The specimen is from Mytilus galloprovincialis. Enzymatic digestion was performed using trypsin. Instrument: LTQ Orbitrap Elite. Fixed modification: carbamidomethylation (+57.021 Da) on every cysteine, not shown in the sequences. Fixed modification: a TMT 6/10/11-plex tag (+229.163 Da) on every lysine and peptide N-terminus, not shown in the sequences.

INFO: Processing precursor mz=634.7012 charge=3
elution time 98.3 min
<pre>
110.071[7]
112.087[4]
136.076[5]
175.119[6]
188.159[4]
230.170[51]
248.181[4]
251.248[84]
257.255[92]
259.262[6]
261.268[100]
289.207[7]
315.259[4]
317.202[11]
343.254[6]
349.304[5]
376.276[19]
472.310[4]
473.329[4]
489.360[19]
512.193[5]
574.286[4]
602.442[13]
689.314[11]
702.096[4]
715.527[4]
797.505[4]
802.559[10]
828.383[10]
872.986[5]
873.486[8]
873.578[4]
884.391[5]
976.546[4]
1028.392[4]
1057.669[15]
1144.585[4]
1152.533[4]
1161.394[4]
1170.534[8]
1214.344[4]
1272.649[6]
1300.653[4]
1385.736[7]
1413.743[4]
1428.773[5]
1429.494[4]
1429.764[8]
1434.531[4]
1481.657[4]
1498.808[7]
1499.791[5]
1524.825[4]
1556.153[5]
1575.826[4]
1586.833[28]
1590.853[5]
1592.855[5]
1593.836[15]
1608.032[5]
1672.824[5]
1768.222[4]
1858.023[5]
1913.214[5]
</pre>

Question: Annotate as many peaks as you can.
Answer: 112.087 imm. R-NH3, 230.170 whole tag, 289.207 a1+, 317.202 b1+, 376.276 y1+, 472.310 y7-NH3++, 489.360 y2+, 574.286 b3+, 602.442 y3+, 689.314 b4+, 715.527 y4+, 802.559 y5+, 828.383 b5-NH3+, 1170.534 b9-NH3+, 1272.649 a10+, 1300.653 b10+, 1385.736 a11+, 1413.743 b11+

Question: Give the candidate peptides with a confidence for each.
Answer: SPCDRPSASILIK
Estimated confidence: 99%